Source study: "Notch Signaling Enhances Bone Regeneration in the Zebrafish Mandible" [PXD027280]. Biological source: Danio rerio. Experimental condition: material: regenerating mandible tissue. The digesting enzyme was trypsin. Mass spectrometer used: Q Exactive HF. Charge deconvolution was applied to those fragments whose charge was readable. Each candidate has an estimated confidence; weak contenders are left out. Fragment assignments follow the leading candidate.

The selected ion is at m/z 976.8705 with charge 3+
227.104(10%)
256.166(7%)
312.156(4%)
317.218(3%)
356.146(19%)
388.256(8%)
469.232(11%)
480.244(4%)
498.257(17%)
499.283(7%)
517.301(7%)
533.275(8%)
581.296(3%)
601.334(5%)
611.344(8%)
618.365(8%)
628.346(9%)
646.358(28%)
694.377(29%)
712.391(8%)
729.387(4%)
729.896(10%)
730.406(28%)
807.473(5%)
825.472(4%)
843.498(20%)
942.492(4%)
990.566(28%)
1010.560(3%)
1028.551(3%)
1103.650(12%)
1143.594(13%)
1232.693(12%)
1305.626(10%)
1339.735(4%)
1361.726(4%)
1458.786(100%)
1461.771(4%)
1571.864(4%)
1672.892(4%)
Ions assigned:
317.218 y3+ +AVK
388.256 y4+ +A
730.406 y7+ +NID
843.498 y8+ +L
990.566 y9+ +F
1103.650 y10+ +L
1232.693 y11+ +E
1361.726 y12+ +E
1458.786 y13+ +P
729.896 y13++
1571.864 y14+ +L
256.166 b3+ +LAA
646.358 b7+
1143.594 b12+
712.391 y7-H2O+
825.472 y8-H2O+
942.492 y17-NH3++
628.346 b7-H2O+
1010.560 b11-H2O+
1339.735 b14-H2O+
618.365 a7+
227.104 PE internal
356.146 PEE internal
469.232 LPEE internal
498.257 PATLD internal
611.344 PATLDI internal
729.387 PEELFL internal
ID: LAAFSGVPATLDITLPEELFLNIDAAVK (confidence 0.99)
PTMs: none; Molecular formula: C136H218N30O41; Calculated monoisotopic mass: 2927.5896 Da; Intensity explained: 81%; Backbone bonds with an ion: 13 of 27; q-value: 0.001; Protein match: Apolipoprotein B-100 (apobb.2, A0A8M1RMK1); Residues whose order the peaks leave open: L1-A3, F4-V7, P8-D12, I13-T14, N22-D24, A26-K28